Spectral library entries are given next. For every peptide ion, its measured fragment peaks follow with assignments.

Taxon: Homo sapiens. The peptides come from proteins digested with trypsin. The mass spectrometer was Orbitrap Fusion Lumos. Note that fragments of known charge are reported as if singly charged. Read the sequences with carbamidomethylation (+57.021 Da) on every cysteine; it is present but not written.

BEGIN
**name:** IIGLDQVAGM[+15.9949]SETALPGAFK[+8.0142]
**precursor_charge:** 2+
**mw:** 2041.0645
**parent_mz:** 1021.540
              m/z RelativeIntensity        Annotation
          110.845                 2
          111.072                 1
          126.642                 2
          136.076                 2
          136.122                 2
          143.789                 2
          162.412                 2
          172.238                 2
          173.756                 2
          174.546                 2
          185.164                 4
          199.180                 7                a2
          213.159                 4
          226.118                 3      internal PGA
          227.175                 9                b2
          228.214                 2
          284.197                11                b3
          302.196                 5                y2
          389.185                 3
          399.224                 6     internal IGLD
          414.198                 3     internal GLDQ
          430.255                 5                y4
          508.868                 3
          512.311                 3                b5
          527.307               100                y5
          592.266                 5
          609.322                 4
          626.352                 5
          697.389                 4
          711.430                 5                y7
          725.289                 4
          739.436                 3                b7
          740.441                 3
          799.804                 3
          812.477                 5                y8
          838.372                 4
          887.454                 2
         1012.544                 3 precursor-H2O(2+)
         1028.545                10               y10
         1168.613                13         y12-CH4SO
         1170.608                 3
         1204.574                 3
         1232.607                38               y12
         1239.647                14         y13-CH4SO
         1303.646                54               y13
         1338.720                 9         y14-CH4SO
         1402.706                17
         1454.099                 3
         1516.755                 3
         1646.807                 7
         1652.786                 3
END
Assignment confidence: high, 99%

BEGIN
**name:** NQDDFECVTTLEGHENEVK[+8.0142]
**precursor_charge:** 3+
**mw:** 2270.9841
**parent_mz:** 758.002
              m/z RelativeIntensity        Annotation
          120.080                10        immonium F
          132.076                23
          137.116                 7            y1-H2O
          155.127                 8                y1
          167.055                 5
          173.128                14    internal VT-CO
          185.092                 4
          185.127                 7
          201.122                14       internal VT
          209.055                 6
          226.081                21            b2-NH3
          228.134                 5
          232.111                 6
          239.094                 6
          243.108                26                b2
          254.195                12                y2
          277.117                 5       internal FE
          299.060                32
          324.082                 5
          341.108                 6            b3-NH3
          355.068                 7
          358.134                 6                b3
          359.027                 9
          397.098                 4
          415.036                 6
          429.086                12
          437.147                 4      internal FEC
          456.132                 4            b4-NH3
          473.164                 4                b4
          497.279                 5                y4
          503.105                13
          598.319                 4
          626.324                 6                y5
          693.302                 6
          713.981                11
          714.234                 4
          740.311                 4
          749.272                 5                b6
          763.375                 9                y6
          820.398                37                y7
          949.441                48                y8
         1005.460                 5
         1062.520                24                y9
         1070.956                 4       y18-NH3(2+)
         1095.920                 5
         1157.081                 5
         1163.568                35               y10
         1246.600                 4           y11-H2O
         1264.617               100               y11
         1313.125                 5
         1363.686                21               y12
         1523.715                50               y13
         1634.744                16           y14-H2O
         1652.756                46               y14
         1799.824                33               y15
         1914.850                40               y16
         1984.979                 9
         2011.868                 9           y17-H2O
         2029.872                97               y17
         2140.915                 8           y18-NH3
         2167.917                25
         2236.934                35
         2309.130                16
         2310.133                31
END
Assignment confidence: high, 99%